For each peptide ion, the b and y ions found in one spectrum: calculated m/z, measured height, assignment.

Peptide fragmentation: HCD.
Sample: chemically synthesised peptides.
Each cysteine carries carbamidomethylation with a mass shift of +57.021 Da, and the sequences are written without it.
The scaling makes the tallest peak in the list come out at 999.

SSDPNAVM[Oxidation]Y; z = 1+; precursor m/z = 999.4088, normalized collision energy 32
290.10 129 b3
329.12 541 y2
387.15 39 b4
428.18 157 y3
499.22 57 y4
501.19 123 b5
572.23 999 b6
613.27 14 y5
671.30 515 b7
710.32 315 y6
818.33 62 b8

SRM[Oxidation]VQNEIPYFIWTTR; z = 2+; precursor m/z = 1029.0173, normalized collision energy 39
175.12 680 y1
244.14 208 b2
276.17 189 y2
377.21 153 y3
563.29 152 y4
676.38 117 y5
823.45 127 y6
986.51 127 y7
1083.56 999 y8
1196.65 339 y9
1439.73 193 y11
1567.79 162 y12

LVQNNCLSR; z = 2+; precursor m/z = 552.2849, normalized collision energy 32
175.12 315 y1
213.16 183 b2
262.15 223 y2
375.24 111 y3
446.21 262 y7²⁺
535.27 191 y4
649.31 175 y5
763.35 524 y6
891.41 999 y7
990.48 162 y8

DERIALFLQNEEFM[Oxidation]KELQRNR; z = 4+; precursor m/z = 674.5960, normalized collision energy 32
175.12 86 y1
245.08 14 b2
257.63 6 b4²⁺
287.16 4 y4²⁺
289.16 36 y2
293.15 53 b5²⁺
343.71 61 y5²⁺
349.70 66 b6²⁺
401.18 56 b3
408.23 25 y6²⁺
413.22 25 y9³⁺
423.23 155 b7²⁺
445.26 9 y3
456.23 13 y10³⁺
472.28 50 y7²⁺
479.77 80 b8²⁺
499.25 30 y11³⁺
514.26 55 b4
537.26 68 y12³⁺
543.80 20 b9²⁺
545.79 48 y8²⁺
573.32 11 y4
579.95 50 y13³⁺
585.30 365 b5
600.82 15 b10²⁺
617.64 61 y14³⁺
619.33 174 y9²⁺
665.34 27 b11²⁺
666.67 16 y15³⁺
683.85 288 y10²⁺
686.41 24 y5
698.38 916 b6
708.35 33 b17³⁺
748.37 245 y11²⁺
805.39 660 y12²⁺
815.45 12 y6
845.45 999 b7
869.42 340 y13²⁺
925.96 103 y14²⁺
958.54 235 b8
999.50 20 y15²⁺
1086.59 44 b9

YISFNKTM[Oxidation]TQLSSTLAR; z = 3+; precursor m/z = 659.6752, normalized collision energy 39
175.12 500 y1
246.16 120 y2
277.15 325 b2
359.24 105 y3
364.19 61 b3
460.29 84 y4
547.32 342 y5
634.35 999 y6
676.86 85 y12²⁺
733.89 66 y13²⁺
747.44 689 y7
850.94 45 y15²⁺
875.49 374 y8
976.54 456 y9
1123.58 144 y10
1224.63 161 y11
1352.72 20 y12

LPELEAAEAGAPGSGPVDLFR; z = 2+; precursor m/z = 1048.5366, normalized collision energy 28
175.12 55 y1
211.14 60 b2
322.19 42 y2
340.19 282 b3
435.27 90 y3
453.27 46 b4
550.30 48 y4
582.31 191 b5
653.35 177 b6
724.39 122 b7
803.44 82 y7
853.43 164 b8
924.47 165 b9
981.49 95 b10
991.99 43 y20²⁺
1044.55 999 y10
1052.53 170 b11
1115.58 136 y11
1172.61 389 y12
1243.64 355 y13
1372.69 213 y14
1443.72 154 y15
1514.76 152 y16
1643.80 93 y17

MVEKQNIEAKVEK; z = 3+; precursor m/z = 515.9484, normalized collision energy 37
147.11 999 y1
231.12 249 b2
276.16 363 y2
375.22 321 y3
465.77 395 y8²⁺
488.25 134 b4
503.32 141 y4
522.26 103 b9²⁺
574.36 273 y5
586.31 193 b10²⁺
593.84 163 y10²⁺
616.31 106 b5
658.36 195 y11²⁺
700.37 206 b12²⁺
730.36 280 b6
930.53 361 y8
1058.58 190 y9

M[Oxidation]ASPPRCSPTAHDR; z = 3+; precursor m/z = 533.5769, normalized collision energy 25
175.12 104 y1
219.08 461 b2
306.11 115 b3
348.67 62 y6²⁺
452.19 38 b8²⁺
498.24 80 y4
598.78 76 y10²⁺
599.29 77 y5
647.31 999 y11²⁺
655.29 92 b12²⁺
690.83 862 y12²⁺
696.34 60 y6
726.34 248 y13²⁺

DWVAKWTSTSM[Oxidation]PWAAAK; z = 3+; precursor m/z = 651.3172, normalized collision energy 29
147.11 549 y1
218.15 57 y2
289.19 91 y3
302.11 774 b2
322.18 183 y6²⁺
360.22 92 y4
395.70 59 y7²⁺
401.18 184 b3
472.22 66 b4
546.30 70 y5
643.36 999 y6
740.87 144 y13²⁺
776.38 405 y14²⁺
790.39 239 y7
825.92 322 y15²⁺
877.42 153 y8
887.44 103 b7
1065.50 75 y10

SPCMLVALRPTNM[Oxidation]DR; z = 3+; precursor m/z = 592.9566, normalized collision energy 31
175.12 196 y1
185.09 186 b2
290.15 7 y2
345.12 183 b3
375.17 18 y6²⁺
453.22 34 y7²⁺
476.16 86 b4
509.76 79 y8²⁺
514.77 29 b9²⁺
545.28 316 y9²⁺
589.25 52 b5
594.81 609 y10²⁺
651.35 999 y11²⁺
688.32 20 b6
716.87 829 y12²⁺
749.32 88 y6
759.35 26 b7
796.89 992 y13²⁺
801.88 13 b14²⁺
845.42 46 y14²⁺
872.44 10 b8

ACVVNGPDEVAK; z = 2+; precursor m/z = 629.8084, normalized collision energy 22
147.11 86 y1
218.15 145 y2
232.08 922 b2
317.22 55 y3
331.14 999 b3
415.21 10 y8²⁺
430.21 416 b4
446.26 32 y4
464.74 9 y9²⁺
514.27 78 y10²⁺
544.25 166 b5
561.29 5 y5
594.29 127 y11²⁺
601.28 72 b6
658.34 230 y6
715.36 574 y7
813.36 18 b8
829.41 832 y8
928.47 737 y9
942.40 19 b9
1027.54 508 y10
1041.47 37 b10
1112.50 31 b11

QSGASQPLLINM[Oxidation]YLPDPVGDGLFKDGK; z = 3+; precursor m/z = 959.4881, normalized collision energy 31
147.11 87 y1
204.13 267 y2
216.10 515 b2
273.12 99 b3
319.16 204 y3
344.16 210 b4
431.19 178 b5
447.26 250 y4
559.25 256 b6
566.80 555 y11²⁺
594.32 202 y5
624.32 110 y12²⁺
656.30 33 b7
672.84 342 y13²⁺
729.39 83 y14²⁺
764.43 572 y7
769.38 83 b8
879.46 74 y8
882.47 158 b9
884.43 51 y16²⁺
936.48 443 y9
995.55 163 b10
998.00 55 y18²⁺
1035.55 60 y10
1109.59 92 b11
1132.60 815 y11
1247.63 69 y12
1344.68 999 y13
1457.76 118 y14